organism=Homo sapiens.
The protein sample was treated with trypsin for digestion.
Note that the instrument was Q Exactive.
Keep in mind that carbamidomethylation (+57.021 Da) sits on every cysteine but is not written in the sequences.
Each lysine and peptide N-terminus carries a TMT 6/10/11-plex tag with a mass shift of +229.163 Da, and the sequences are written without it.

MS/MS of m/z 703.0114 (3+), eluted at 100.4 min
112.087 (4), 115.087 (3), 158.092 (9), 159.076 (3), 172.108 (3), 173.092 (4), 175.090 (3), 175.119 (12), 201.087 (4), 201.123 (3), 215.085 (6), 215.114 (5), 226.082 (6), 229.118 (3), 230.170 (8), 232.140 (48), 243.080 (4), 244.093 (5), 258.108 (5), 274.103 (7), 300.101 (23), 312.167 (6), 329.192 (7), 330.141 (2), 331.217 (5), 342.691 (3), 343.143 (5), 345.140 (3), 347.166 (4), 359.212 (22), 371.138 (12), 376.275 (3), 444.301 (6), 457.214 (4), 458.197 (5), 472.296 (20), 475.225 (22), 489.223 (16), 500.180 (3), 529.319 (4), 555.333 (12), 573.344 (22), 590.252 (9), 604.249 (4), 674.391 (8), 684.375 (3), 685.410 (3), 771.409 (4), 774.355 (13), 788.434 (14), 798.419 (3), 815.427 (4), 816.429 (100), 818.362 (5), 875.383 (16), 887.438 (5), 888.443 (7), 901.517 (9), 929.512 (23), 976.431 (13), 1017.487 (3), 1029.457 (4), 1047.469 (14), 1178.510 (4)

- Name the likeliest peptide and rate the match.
  EITENLMATGDLDQDGR
Estimated probability: 99%
Alternatives: none found

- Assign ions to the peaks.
  175.119 (y1+); 232.140 (y2+); 347.166 (y3+); 475.225 (y4+); 590.252 (y5+); 818.362 (y7+); 875.383 (y8+); 976.431 (y9+); 1047.469 (y10+); 1178.510 (y11+); 359.212 (b1+); 472.296 (b2+); 573.344 (b3+); 816.429 (b5+); 929.512 (b6+); 158.092 (y1-NH3+); 215.114 (y2-NH3+); 330.141 (y3-NH3+); 457.214 (y4-H2O+); 458.197 (y4-NH3+); 1029.457 (y10-H2O+); 555.333 (b3-H2O+); 684.375 (b4-H2O+); 798.419 (b5-H2O+); 331.217 (a1+); 444.301 (a2+); 788.434 (a5+); 901.517 (a6+); 159.076 (internal TG); 173.092 (internal AT); 201.123 (internal DL-CO); 226.082 (internal EN-H2O); 229.118 (internal DL); 244.093 (internal EN); 274.103 (internal TGD); 345.140 (internal TEN); 112.087 (immonium R-NH3); 230.170 (tag ion)

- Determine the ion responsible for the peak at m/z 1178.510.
  Peak m/z 1178.510 -> y11+: the last 11 residues (MATGDLDQDGR), charge 1+.